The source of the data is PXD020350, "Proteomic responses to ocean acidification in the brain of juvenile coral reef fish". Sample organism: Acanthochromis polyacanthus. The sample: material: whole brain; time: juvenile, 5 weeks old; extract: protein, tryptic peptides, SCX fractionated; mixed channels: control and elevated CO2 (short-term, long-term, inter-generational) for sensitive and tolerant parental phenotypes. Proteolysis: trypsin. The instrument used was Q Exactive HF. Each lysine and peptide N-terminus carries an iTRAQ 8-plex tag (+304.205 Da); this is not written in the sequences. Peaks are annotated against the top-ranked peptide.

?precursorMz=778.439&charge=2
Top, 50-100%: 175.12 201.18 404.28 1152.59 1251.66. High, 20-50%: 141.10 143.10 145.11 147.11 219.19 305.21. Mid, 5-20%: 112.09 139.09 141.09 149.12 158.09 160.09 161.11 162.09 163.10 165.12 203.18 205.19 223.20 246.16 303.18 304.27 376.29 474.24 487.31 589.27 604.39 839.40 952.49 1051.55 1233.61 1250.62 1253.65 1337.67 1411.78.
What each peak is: 175.12 y1; 246.16 y2; 839.40 y7; 952.49 y8; 1051.55 y9; 1152.59 y10; 404.28 b1; 604.39 b3; 158.09 y1-NH3; 487.31 b2-H2O; 376.29 a1; 112.09 R-NH3 immonium; 305.21 whole tag
Candidate: VTVLSSQYQAR
Confidence: 0.99
Modified residues: only the fixed ones | Molecular formula: C61[13C]7H114N19[15N]O21 | Theoretical neutral mass: 1554.8673 Da | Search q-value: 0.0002